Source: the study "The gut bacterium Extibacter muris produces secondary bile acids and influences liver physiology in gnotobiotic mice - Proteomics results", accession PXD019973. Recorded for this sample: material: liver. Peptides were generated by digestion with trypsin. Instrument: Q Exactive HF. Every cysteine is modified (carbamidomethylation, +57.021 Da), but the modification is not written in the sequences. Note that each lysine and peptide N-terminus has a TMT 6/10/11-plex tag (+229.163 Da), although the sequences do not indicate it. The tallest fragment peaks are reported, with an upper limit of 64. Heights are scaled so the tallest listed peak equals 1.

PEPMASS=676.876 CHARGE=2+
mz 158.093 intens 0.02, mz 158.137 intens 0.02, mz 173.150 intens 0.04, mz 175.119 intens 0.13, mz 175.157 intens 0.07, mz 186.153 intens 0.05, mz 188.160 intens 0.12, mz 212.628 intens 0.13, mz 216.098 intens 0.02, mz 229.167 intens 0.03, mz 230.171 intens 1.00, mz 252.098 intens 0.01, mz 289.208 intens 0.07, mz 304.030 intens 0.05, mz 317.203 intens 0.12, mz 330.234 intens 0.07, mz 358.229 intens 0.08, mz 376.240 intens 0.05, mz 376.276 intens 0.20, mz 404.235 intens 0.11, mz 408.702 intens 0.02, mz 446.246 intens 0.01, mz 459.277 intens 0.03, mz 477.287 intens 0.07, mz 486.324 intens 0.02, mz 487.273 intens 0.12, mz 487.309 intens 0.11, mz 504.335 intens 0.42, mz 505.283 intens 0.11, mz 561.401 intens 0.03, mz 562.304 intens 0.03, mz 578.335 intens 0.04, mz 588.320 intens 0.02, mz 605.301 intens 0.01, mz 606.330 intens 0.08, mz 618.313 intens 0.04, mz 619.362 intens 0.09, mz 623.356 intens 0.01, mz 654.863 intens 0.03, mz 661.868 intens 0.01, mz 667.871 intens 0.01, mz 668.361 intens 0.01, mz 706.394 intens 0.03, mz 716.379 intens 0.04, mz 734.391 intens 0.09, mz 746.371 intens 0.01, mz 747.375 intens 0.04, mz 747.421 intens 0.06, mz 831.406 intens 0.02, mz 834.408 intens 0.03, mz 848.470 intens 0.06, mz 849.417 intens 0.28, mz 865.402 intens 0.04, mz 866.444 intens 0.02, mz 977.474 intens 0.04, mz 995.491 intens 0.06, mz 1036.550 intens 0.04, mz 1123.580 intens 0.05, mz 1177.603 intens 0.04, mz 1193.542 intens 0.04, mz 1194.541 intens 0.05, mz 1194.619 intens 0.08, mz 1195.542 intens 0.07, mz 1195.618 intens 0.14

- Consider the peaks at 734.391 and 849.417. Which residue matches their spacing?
  gap=115.026; residue=aspartate (D); residue mass=115.027

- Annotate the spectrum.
  376.276 -> y1 | 504.335 -> y2 | 619.362 -> y3 | 747.421 -> y4 | 848.470 -> y5 | 1036.550 -> y7 | 317.203 -> b1 | 404.235 -> b2 | 505.283 -> b3 | 606.330 -> b4 | 734.391 -> b5 | 849.417 -> b6 | 977.474 -> b7 | 486.324 -> y2-H2O | 487.309 -> y2-NH3 | 487.273 -> b3-H2O | 588.320 -> b4-H2O | 716.379 -> b5-H2O | 831.406 -> b6-H2O | 289.208 -> a1 | 376.240 -> a2 | 477.287 -> a3 | 578.335 -> a4 | 706.394 -> a5 | 667.871 -> precursor-H2O++ | 668.361 -> precursor-NH3++ | 230.171 -> cleaved tag

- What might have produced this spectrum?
  SSTTQDQK (confidence 99%)